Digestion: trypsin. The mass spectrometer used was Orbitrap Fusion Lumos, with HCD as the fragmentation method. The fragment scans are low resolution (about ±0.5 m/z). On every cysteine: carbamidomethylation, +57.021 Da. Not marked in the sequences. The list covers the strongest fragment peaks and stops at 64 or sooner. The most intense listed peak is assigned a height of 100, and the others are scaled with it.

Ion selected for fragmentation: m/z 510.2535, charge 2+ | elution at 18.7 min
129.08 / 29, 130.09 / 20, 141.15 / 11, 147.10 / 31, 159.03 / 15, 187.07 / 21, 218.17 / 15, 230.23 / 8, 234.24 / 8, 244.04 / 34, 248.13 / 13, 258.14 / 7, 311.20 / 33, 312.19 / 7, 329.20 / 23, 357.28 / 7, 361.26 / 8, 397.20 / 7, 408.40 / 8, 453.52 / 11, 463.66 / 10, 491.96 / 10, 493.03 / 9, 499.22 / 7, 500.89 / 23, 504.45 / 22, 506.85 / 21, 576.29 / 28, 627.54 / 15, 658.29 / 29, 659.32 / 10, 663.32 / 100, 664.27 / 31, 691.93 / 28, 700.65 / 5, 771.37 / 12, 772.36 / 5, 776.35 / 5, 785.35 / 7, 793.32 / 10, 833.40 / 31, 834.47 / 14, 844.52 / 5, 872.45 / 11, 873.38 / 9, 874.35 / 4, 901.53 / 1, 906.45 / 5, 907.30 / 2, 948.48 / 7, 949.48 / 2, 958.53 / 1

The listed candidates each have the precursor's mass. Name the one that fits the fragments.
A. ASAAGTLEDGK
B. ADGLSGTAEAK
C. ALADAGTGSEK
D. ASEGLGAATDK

B - ADGLSGTAEAK. Matches (b and y ions) = 5 for A, 12 for B, 4 for C and 4 for D.

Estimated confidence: 99%
Marked peaks:
m/z 129.08: y1-H2O
m/z 147.10: y1
m/z 159.03: a2
m/z 187.07: b2
m/z 218.17: y2
m/z 244.04: b3
m/z 329.20: a4 or y3-H2O
m/z 357.28: b4
m/z 408.40: y9-H2O++
m/z 576.29: y6
m/z 663.32: y7
m/z 664.27: y7 iso1
m/z 776.35: y8
m/z 785.35: b9-NH3
m/z 833.40: y9
m/z 834.47: y9 iso1
m/z 948.48: y10
m/z 949.48: y10 iso1